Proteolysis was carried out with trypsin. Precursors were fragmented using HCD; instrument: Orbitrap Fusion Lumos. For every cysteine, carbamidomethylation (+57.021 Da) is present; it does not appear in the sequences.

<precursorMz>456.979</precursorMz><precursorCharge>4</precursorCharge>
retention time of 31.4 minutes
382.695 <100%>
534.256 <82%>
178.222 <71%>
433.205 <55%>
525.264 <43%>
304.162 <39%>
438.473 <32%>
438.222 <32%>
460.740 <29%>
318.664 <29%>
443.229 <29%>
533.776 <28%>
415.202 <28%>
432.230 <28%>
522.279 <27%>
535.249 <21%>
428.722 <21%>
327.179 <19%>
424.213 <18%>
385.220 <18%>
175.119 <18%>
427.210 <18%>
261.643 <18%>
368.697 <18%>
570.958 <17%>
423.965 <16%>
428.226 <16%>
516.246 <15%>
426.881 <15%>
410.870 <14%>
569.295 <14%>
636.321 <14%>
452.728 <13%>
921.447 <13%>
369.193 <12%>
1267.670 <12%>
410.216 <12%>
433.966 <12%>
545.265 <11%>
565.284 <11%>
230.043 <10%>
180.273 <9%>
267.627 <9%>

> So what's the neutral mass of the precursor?
A neutral mass of 1823.887 Da follows from (m/z − 1.00728) × 4.

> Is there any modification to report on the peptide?
Yes, it bears a diglycine remnant of ubiquitin on K10.

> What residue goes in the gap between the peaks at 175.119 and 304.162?
The residue mass of glutamate (E) is 129.043, which matches the gap of 129.043.

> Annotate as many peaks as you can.
| m/z | ion |
|---|---|
| 175.12 | y1 |
| 261.64 | b4++ |
| 267.63 | y4++ |
| 304.16 | y2 |
| 318.66 | b5++ |
| 382.70 | b6++ |
| 385.22 | b3 |
| 432.23 | b7++ |
| 433.21 | y3 |
| 452.73 | prec-NH3++++ |
| 460.74 | b8++ |
| 516.25 | y4-H2O |
| 522.28 | b4 |
| 525.26 | b9++ |
| 534.26 | y4 |
| 636.32 | b5 |

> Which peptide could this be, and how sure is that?
RVEHNQVGEK[+114.0429]TEER
Match confidence: near certain, 99%